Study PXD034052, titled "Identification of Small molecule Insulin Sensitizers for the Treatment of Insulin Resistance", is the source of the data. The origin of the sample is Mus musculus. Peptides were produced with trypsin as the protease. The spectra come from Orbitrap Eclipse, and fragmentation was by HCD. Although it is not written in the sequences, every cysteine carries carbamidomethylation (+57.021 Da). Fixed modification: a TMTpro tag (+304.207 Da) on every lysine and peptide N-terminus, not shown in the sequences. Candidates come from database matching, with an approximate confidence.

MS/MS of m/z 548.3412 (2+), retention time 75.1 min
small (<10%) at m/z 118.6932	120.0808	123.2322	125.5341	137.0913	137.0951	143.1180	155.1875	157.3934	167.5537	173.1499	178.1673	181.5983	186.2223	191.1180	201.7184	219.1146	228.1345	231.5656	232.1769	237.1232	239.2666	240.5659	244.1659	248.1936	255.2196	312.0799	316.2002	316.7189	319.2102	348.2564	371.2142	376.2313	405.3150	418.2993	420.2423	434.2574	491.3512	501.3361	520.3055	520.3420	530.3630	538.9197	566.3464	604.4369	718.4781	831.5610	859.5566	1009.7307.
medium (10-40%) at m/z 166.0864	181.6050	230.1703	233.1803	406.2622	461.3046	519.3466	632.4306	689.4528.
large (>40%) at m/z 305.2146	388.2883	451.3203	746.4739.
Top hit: TILGGIAF
Chance of being right: 0.50
Other contenders: TLLGGLAF [0.50]
Leucine and isoleucine cannot be told apart here.
Observed mass: 1094.668 Da
Fragment ions under the best match:
120.0808 → imm. F
166.0864 → y1
219.1146 → y2-18
228.1345 → internal LGG
237.1232 → y2
305.2146 → cleaved tag
406.2622 → b1
491.3512 → a2
501.3361 → b2-18
519.3466 → b2
604.4369 → a3
632.4306 → b3
689.4528 → b4
718.4781 → a5
746.4739 → b5
831.5610 → a6
859.5566 → b6